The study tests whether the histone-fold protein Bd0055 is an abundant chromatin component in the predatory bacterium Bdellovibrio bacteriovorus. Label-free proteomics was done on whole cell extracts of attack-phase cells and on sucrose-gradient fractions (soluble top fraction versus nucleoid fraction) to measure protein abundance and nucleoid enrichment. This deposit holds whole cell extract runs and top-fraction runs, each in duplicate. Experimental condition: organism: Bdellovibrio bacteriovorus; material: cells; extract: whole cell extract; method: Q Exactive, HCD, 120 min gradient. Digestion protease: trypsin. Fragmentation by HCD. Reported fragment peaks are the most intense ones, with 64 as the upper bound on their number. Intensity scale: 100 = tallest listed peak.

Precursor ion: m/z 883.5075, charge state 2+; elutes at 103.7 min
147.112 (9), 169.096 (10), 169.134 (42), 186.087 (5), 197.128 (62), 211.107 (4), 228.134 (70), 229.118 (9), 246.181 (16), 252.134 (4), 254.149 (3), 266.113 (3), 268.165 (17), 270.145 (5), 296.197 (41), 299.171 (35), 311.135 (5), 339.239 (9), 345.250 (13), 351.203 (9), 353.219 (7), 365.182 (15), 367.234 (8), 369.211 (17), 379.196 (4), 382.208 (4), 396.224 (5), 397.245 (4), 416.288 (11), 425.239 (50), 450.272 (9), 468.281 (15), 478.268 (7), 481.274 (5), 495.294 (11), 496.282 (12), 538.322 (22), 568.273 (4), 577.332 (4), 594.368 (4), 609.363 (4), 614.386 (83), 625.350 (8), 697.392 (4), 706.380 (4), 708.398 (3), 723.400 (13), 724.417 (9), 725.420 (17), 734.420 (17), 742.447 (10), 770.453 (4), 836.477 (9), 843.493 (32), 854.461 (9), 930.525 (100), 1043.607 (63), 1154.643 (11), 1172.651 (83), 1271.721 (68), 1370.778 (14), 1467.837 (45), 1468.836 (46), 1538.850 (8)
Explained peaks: 147.11: y1; 246.18: y2; 345.25: y3; 416.29: y4; 614.39: y6; 742.45: y7; 843.49: y8; 930.53: y9; 1043.61: y10; 1172.65: y11; 1271.72: y12; 1370.78: y13; 1467.84: y14; 734.42: y14^2; 228.13: b2; 299.17: b3; 396.22: b4; 495.29: b5; 594.37: b6; 723.40: b7; 836.48: b8; 725.42: y7-17; 1154.64: y11-18; 211.11: b2-17; 379.20: b4-17; 478.27: b5-17; 577.33: b6-17; 706.38: b7-17; 169.10: int(AP); 169.13: int(PV-28); 186.09: int(NA); 197.13: int(PV); 229.12: int(VE); 252.13: int(PTA-18); 268.17: int(APV); 270.15: int(PTA); 296.20: int(PVV); 367.23: int(APVV); 369.21: int(PTAV); 382.21: int(NAPV); 425.24: int(PVVE); 468.28: int(PTAVV); 538.32: int(PVVEI); 1468.84: y14 M+1
Peptide call: INAPVVEISTQPTAVVK (99%)
Modifications: none; Precursor mass error: +1.1 ppm; Cleavages seen: 14 of 16; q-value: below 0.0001; Organism: Bdellovibrio bacteriovorus